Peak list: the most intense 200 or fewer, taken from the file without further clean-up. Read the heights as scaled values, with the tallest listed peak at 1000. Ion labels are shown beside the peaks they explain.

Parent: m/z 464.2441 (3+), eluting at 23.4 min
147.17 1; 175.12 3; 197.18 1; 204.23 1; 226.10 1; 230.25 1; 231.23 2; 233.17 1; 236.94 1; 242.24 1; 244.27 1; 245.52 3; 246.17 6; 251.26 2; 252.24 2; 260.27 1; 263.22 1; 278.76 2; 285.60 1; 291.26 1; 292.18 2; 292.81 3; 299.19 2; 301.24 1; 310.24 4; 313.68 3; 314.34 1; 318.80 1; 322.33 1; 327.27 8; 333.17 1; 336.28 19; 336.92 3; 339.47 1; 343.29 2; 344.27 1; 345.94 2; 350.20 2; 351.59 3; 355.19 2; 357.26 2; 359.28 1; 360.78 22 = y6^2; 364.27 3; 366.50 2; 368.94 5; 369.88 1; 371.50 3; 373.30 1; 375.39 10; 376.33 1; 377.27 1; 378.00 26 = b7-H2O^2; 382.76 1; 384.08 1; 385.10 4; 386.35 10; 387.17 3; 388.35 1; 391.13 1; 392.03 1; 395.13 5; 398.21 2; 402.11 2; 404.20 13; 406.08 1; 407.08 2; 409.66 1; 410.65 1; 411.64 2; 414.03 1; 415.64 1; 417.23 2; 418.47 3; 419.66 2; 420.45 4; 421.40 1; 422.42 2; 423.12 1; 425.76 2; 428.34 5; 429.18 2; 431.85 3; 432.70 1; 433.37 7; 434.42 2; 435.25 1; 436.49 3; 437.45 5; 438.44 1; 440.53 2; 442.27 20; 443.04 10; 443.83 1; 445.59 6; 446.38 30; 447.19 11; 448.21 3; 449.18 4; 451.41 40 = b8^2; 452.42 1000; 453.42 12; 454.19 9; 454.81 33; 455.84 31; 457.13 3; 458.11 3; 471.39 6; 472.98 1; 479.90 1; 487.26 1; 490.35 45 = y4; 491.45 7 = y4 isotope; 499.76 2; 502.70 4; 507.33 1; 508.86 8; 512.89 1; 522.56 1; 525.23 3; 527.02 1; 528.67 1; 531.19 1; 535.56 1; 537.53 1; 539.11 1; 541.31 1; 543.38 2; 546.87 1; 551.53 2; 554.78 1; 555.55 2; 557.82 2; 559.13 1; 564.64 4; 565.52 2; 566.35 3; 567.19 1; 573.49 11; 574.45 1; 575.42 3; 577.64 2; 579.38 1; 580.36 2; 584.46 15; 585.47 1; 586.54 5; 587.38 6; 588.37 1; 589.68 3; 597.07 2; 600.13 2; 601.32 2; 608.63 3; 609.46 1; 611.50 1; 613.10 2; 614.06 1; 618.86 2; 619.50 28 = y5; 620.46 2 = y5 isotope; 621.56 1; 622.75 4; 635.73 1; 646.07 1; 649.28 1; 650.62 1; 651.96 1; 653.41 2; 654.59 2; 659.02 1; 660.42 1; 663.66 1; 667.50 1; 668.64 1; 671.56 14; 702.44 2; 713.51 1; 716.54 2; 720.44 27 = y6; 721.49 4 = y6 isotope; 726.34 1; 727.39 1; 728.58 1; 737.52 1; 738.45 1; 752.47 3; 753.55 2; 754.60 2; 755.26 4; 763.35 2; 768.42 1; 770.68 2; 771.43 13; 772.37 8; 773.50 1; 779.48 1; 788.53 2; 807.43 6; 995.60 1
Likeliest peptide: KLTQLSTEDEAR
Est. probability: 0.90
Monoisotopic mass: 1389.7100 Da
Error: +0.4 ppm
Intensity explained: 11%
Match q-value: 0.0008
Neutral mass: 1389.710 Da
Order not shown by the fragments: K1-S6, D9-R12

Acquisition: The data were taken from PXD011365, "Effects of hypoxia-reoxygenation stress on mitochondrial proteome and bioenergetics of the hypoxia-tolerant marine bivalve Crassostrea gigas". The sample originates from Magallana gigas. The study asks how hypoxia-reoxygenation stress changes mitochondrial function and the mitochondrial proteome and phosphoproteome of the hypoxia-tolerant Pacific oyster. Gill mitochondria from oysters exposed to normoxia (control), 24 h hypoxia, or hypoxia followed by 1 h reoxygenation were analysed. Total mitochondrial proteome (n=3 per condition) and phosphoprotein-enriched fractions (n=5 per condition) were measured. Recorded for this sample: material: gill mitochondria. Proteins were subjected to digestion with trypsin. Fragmentation mode: CID. Fragments were measured at unit resolution, so match them within 0.5 m/z.